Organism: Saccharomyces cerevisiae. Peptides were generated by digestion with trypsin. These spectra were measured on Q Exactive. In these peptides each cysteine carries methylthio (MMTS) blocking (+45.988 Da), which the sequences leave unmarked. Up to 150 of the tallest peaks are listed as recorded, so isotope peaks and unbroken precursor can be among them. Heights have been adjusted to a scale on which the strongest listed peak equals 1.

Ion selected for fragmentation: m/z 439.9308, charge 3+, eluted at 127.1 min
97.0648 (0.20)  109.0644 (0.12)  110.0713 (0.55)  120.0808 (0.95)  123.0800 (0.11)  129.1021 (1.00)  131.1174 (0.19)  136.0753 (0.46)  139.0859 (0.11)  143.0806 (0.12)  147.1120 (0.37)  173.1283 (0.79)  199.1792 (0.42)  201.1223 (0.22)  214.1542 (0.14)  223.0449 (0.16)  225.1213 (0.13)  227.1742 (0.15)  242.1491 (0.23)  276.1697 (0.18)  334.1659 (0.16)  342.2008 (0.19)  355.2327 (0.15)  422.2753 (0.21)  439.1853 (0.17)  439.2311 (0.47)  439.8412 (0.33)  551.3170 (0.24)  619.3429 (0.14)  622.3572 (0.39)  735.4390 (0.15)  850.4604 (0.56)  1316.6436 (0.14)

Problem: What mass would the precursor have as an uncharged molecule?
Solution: Using (m/z − 1.00728) × 3, the mass is 1316.771 Da.

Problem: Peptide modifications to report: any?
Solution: No modification to report.

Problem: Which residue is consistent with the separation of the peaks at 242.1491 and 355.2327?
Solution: Taking the difference yields 113.0836, in agreement with leucine or isoleucine (L/I), residue mass 113.0841.

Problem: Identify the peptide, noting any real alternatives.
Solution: IQLLDIAEFKK [almost certain, 99%]

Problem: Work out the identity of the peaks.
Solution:
129.1021: y1-H2O
120.0808: immonium F
850.4604: y7
622.3572: y5
147.1120: y1
551.3170: y4
242.1491: b2
422.2753: y3
342.2008: int LLD
735.4390: y6
355.2327: b3
214.1542: a2
225.1213: b2-NH3

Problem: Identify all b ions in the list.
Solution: b2 and b3.